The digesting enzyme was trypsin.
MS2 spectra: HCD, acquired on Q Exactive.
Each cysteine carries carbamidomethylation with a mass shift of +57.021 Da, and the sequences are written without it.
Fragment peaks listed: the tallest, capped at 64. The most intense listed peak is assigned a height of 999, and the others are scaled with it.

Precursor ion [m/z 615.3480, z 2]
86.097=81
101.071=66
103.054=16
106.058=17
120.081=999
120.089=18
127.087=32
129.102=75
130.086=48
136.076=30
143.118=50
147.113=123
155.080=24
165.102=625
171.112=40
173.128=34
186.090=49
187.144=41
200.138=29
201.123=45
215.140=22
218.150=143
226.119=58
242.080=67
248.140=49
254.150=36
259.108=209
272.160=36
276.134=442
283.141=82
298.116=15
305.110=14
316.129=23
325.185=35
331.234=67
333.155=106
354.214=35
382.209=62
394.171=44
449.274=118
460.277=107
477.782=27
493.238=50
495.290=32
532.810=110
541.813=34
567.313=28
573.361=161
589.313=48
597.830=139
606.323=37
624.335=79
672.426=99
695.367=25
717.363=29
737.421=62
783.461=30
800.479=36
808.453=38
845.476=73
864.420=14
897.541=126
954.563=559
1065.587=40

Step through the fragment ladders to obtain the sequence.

The neutral mass of the precursor (m/z 615.3480, 2+) is 1228.681 Da.

y ladder (C-terminus first), start = water + proton (19.018):
y1 147.113: +128.095 = K
y2 218.150: +71.037 = A
y3 331.234: +113.084 = L/I
y4 460.277: +129.043 = E
y5 573.361: +113.084 = L/I
y6 672.426: +99.065 = V
y8 897.541: +225.115 = tentatively P + Q, order unknown
y9 954.563: +57.022 = G
Step from the final y ion to the whole peptide (MH+): 275.13 = tentatively F + Q, or K + M(+15.99), order unknown

Here is the b series, read from the N-terminus and starting from a proton (1.007):
b2 276.134: +275.127 = tentatively F + Q, or K + M(+15.99), order unknown
b3 333.155: +57.021 = G

Partial sequence: [gap 275.127]G[gap 225.115]VLELAK. Leu and Ile weigh the same, so both are written L.

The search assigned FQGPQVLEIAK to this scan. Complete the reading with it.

275.127 = FQ (calculated 275.127)
225.115 = PQ (calculated 225.111)
Peptide mass: 1228.682 Da (calculated).

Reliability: confident, 99%
Marked peaks: y(1) +K at 147.113 | y(2) +A at 218.150 | y(3) +I at 331.234 | y(4) +E at 460.277 | y(5) +L at 573.361 | y(6) +V at 672.426 | y(8) +PQ at 897.541 | y(8)²⁺ at 449.274 | y(9) +G at 954.563 | y(9)²⁺ at 477.782 | y(10)²⁺ +Q at 541.813 | b(2) +FQ at 276.134 | b(3) +G at 333.155 | y(1)-H2O at 129.102 | y(1)-NH3 at 130.086 | y(2)-H2O at 200.138 | y(2)-NH3 at 201.123 | y(7)-NH3 at 783.461 | y(10)-H2O²⁺ at 532.810 | b(2)-NH3 at 259.108 | b(3)-NH3 at 316.129 | a(2) at 248.140 | int GP-CO at 127.087 | int GP at 155.080 | int PQ at 226.119 | int QGP at 283.141 | int PQV at 325.185 | int GPQV at 382.209 | int PQVLE at 567.313 | imm. L/I at 86.097 | imm. Q at 101.071 | imm. F at 120.081